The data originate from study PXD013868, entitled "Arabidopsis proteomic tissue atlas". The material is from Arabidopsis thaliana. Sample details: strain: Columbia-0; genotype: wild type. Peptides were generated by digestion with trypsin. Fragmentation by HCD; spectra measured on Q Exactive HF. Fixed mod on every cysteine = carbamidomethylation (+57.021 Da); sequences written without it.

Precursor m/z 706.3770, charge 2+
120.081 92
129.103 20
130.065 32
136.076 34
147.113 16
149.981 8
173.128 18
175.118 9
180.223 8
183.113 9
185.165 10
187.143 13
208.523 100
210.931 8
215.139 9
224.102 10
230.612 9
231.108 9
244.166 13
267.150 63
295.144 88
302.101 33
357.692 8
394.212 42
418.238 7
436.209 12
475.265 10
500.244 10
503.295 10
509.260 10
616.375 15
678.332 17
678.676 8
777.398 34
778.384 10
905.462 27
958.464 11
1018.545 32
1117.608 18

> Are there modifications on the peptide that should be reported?
No modifications to list.

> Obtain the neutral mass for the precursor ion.
M = (m/z − 1.00728) × 2 = 1410.739 Da.

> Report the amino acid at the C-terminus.
K = lysine.

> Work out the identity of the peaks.
y1 +K: 147.113
y6: 678.332
y7 +V: 777.398
y8 +Q: 905.462
y9 +L: 1018.545
y10 +V: 1117.608
b2 +FF: 295.144
b3 +V: 394.212
y1-H2O: 129.103
a2: 267.150
immonium F: 120.081

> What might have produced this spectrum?
1) FFVLQVLESDSK (prob. 99%)

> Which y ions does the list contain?
y1, y6, y7, y8, y9 and y10.

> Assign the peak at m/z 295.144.
At m/z 295.144: b2, corresponding to the first 2 residues (FF), charge 1+.

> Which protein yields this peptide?
Poly [ADP-ribose] polymerase 2 (PARP2, Q11207), residues 185 to 196; it is shared, with other genes numbering 2.

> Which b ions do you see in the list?
b2 and b3.